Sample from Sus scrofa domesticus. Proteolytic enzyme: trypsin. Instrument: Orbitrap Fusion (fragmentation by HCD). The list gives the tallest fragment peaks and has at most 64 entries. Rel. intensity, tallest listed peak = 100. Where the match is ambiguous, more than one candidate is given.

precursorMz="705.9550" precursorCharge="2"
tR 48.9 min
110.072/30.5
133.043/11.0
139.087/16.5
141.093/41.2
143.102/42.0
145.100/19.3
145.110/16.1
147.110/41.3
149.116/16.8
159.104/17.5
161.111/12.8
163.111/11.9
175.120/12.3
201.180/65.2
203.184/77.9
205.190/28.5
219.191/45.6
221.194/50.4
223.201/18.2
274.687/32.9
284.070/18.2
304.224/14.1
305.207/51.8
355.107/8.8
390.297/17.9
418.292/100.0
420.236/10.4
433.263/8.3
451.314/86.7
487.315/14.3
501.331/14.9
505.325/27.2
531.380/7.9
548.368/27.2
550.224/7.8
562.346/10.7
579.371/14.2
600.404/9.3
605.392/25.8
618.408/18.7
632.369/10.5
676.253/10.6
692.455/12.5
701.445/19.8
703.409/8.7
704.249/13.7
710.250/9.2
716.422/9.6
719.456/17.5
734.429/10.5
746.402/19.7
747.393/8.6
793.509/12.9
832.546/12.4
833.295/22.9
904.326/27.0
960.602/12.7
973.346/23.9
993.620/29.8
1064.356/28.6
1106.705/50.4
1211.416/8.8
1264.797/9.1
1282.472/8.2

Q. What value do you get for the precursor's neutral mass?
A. The expression (m/z − 1.00728) × 2 evaluates to 1409.895 Da.

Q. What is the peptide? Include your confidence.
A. (itraq8)-LSLTLQK(itraq8)
Reliability: very high
Could also be: none

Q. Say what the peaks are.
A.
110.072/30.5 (?)
133.043/11.0 (?)
139.087/16.5 (?)
141.093/41.2 (?)
143.102/42.0 (?)
145.100/19.3 (?)
145.110/16.1 (?)
147.110/41.3 (?)
149.116/16.8 (?)
159.104/17.5 (?)
161.111/12.8 (?)
163.111/11.9 (?)
175.120/12.3 (?)
201.180/65.2 (?)
203.184/77.9 (?)
205.190/28.5 (?)
219.191/45.6 (?)
221.194/50.4 (?)
223.201/18.2 (?)
274.687/32.9 (?)
284.070/18.2 (?)
304.224/14.1 (?)
305.207/51.8 (?)
355.107/8.8 (?)
390.297/17.9 (a1)
418.292/100.0 (b1)
420.236/10.4 (?)
433.263/8.3 (?)
451.314/86.7 (y1)
487.315/14.3 (b2-H2O)
501.331/14.9 (?)
505.325/27.2 (b2)
531.380/7.9 (?)
548.368/27.2 (?)
550.224/7.8 (?)
562.346/10.7 (y2-NH3)
579.371/14.2 (y2)
600.404/9.3 (b3-H2O)
605.392/25.8 (?)
618.408/18.7 (b3)
632.369/10.5 (?)
676.253/10.6 (?)
692.455/12.5 (y3)
701.445/19.8 (b4-H2O)
703.409/8.7 (?)
704.249/13.7 (?)
710.250/9.2 (?)
716.422/9.6 (?)
719.456/17.5 (b4)
734.429/10.5 (?)
746.402/19.7 (?)
747.393/8.6 (?)
793.509/12.9 (y4)
832.546/12.4 (b5)
833.295/22.9 (?)
904.326/27.0 (?)
960.602/12.7 (b6)
973.346/23.9 (?)
993.620/29.8 (y6)
1064.356/28.6 (?)
1106.705/50.4 (?)
1211.416/8.8 (?)
1264.797/9.1 (?)
1282.472/8.2 (?)

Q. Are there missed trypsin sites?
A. Zero.

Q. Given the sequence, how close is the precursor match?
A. Against the calculated m/z of 705.9606, the error is -8.0 ppm.

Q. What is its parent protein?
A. LIM domain binding 3 (LDB3, A0A8D1NJ73), residues 76 to 82; the same sequence is also encoded elsewhere (other genes: 11).